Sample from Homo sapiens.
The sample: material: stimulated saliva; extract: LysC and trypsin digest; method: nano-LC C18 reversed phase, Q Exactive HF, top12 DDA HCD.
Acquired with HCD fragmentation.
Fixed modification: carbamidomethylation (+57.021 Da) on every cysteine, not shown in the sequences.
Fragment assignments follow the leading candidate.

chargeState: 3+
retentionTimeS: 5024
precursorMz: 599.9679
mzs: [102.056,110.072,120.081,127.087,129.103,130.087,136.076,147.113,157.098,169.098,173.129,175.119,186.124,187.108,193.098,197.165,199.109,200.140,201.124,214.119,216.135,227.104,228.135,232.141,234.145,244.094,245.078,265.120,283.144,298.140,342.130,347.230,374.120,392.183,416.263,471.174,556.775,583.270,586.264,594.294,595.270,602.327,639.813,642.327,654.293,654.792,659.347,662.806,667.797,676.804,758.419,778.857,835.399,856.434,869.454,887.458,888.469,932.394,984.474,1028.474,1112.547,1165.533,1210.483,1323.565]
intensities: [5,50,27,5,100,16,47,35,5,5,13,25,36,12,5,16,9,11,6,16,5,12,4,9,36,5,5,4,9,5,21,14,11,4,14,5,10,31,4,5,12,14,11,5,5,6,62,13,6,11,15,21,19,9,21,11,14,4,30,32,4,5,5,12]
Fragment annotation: y(1) +K (147.113) | y(2) +S (234.145) | y(3) +L (347.230) | y(9) (1028.474) | y(10) +H (1165.533) | y(10)^2 (583.270) | y(11)^2 +L (639.813) | y(13)^2 +YD (778.857) | y(14)^2 +L (835.399) | b(10)^2 (595.270) | b(11)^2 +Y (676.804) | y(1)-H2O (129.103) | y(1)-NH3 (130.087) | y(2)-H2O (216.135) | b(10)-H2O^2 (586.264) | b(11)-H2O^2 (667.797) | p-NH3^3 (594.294) | int. LYD (392.183) | immonium H (110.072) | immonium Y (136.076)
ID: KLYDLHGDCSYVLSK
Confidence in the match: very strong
Modified residues: only the fixed ones
Molecular formula: C80H124N20O25S
Monoisotopic mass: 1796.8767 Da
Organism: Homo sapiens
Precursor neutral mass: 1796.882 Da